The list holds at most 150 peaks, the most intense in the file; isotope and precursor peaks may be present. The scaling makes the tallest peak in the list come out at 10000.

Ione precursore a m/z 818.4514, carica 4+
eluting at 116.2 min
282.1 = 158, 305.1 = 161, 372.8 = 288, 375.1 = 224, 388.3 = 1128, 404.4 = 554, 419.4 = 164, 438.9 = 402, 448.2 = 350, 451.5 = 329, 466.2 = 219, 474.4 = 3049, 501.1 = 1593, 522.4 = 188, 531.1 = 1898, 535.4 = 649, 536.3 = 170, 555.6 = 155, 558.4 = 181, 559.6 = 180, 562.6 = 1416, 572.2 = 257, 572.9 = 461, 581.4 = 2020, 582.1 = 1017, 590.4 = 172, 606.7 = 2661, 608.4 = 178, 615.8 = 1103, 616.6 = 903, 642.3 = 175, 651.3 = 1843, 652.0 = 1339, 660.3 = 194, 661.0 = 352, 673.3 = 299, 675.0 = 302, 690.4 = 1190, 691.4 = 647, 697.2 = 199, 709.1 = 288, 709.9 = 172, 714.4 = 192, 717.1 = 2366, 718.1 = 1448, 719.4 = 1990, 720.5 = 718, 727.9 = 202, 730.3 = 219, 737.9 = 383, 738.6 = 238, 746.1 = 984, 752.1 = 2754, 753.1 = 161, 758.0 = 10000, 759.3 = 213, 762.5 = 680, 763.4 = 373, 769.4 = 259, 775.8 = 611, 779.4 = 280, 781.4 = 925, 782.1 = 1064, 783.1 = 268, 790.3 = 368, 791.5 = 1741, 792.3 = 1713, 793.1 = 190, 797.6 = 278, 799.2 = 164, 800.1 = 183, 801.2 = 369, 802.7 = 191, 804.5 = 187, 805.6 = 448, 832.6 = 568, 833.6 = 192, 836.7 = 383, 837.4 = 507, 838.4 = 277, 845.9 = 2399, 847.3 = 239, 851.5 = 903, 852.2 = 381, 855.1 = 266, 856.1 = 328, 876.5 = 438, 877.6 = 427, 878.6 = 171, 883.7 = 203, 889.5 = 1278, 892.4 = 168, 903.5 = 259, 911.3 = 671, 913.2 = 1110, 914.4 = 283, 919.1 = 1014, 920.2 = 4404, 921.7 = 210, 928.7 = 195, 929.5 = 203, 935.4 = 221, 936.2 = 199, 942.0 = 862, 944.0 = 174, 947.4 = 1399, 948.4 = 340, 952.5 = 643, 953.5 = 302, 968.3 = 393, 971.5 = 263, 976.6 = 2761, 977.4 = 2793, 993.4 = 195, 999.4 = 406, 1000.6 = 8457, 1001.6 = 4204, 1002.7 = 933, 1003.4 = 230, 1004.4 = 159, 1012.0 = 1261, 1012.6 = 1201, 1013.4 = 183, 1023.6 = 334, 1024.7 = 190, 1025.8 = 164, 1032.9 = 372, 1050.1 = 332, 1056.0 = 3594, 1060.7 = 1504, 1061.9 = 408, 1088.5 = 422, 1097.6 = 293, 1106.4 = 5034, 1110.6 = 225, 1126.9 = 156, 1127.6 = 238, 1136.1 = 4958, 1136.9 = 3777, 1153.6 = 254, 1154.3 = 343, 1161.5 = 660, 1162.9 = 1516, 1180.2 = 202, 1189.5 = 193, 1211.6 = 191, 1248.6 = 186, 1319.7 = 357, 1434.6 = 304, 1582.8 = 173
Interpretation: (+304.21)-VWTANALTSADFQEK(+304.21)PAIIASC(+57.02)LR (confidence 99%)
Bond coverage: 17 of 23; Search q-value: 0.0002; Organism: Mus musculus; Order not shown by the fragments: W2-A4, Q13-E14, I19-A20, C22-R24
Assigned peaks:
m/z 448.2: y3
m/z 535.4: y4
m/z 719.4: y6
m/z 832.6: y7
m/z 903.5: y8
m/z 1000.6: y9
m/z 501.1: y9^2
m/z 717.1: y10^2
m/z 845.9: y12^2
m/z 919.1: y13^2
m/z 976.6: y14^2
m/z 1012.0: y15^2
m/z 1056.0: y16^2
m/z 1106.4: y17^2
m/z 1162.9: y18^2
m/z 404.4: b1
m/z 762.5: b4
m/z 876.5: b5
m/z 947.4: b6
m/z 474.4: b6^2
m/z 1060.7: b7
m/z 531.1: b7^2
m/z 581.4: b8^2
m/z 1319.7: b10
m/z 791.5: b12^2
m/z 920.2: b14^2
m/z 1136.1: b15^2
m/z 929.5: b6-H2O
m/z 536.3: y4 M+1
m/z 720.5: y6 M+1
m/z 763.4: b4 M+1
m/z 833.6: y7 M+1
m/z 948.4: b6 M+1
m/z 1001.6: y9 M+1

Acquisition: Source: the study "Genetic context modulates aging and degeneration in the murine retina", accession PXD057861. This sample is of Mus musculus origin. Half retinas extracted in methanol:acetonitrile:water, protein pellets resolubilized, reduced, alkylated, trypsin digested, C18 cleaned, TMTpro 16-plex labelled with pooled carrier; nanoLC 180 min on Orbitrap Eclipse with FAIMS, SPS MS3 real-time search, positive mode. The enzyme used for digestion was trypsin. The measurements used Orbitrap Eclipse as the mass spectrometer and CID for fragmentation. The fragment scans are low resolution (about ±0.5 m/z).